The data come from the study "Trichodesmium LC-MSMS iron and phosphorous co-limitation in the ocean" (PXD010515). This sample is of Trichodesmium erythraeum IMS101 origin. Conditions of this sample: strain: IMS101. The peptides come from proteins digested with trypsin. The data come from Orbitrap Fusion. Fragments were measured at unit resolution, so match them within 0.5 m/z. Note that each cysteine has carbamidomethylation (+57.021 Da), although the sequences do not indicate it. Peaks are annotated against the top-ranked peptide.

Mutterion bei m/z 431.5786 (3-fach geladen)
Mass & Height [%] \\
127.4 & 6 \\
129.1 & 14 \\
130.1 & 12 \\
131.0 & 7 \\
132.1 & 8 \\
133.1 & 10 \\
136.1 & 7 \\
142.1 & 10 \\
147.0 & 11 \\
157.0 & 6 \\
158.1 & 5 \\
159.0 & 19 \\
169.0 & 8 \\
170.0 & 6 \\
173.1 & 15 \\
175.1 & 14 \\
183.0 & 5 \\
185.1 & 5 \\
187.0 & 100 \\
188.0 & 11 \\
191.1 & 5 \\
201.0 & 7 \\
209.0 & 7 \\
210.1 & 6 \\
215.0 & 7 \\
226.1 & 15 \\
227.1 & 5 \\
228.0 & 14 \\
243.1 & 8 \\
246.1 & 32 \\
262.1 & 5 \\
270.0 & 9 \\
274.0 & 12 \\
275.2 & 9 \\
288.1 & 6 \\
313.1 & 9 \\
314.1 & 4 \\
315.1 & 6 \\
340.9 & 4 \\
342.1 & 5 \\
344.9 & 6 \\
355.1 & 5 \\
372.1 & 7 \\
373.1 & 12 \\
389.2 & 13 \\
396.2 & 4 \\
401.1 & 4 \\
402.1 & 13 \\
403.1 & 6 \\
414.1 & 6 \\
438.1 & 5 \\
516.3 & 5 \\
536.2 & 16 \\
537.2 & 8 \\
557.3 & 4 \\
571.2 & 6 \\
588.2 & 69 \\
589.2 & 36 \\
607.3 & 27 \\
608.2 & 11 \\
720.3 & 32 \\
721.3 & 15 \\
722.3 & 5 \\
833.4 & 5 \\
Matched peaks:
187.0 → a2
720.3 → y6
607.3 → y5
536.2 → y4
721.3 → y6 iso1
389.2 → y3
373.1 → b4
147.0 → y1
608.2 → y5 iso1
215.0 → b2
372.1 → y3-NH3
833.4 → y7
355.1 → b4-H2O
Candidates:
1. DVASSILAFNKK (99%)
Mods: none | Molecular formula: C58H97N15O18 | Calculated mass: 1291.7136 Da | Error: +0.3 ppm | Share of listed intensity explained: 34% | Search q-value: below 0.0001 | Taxon: Trichodesmium erythraeum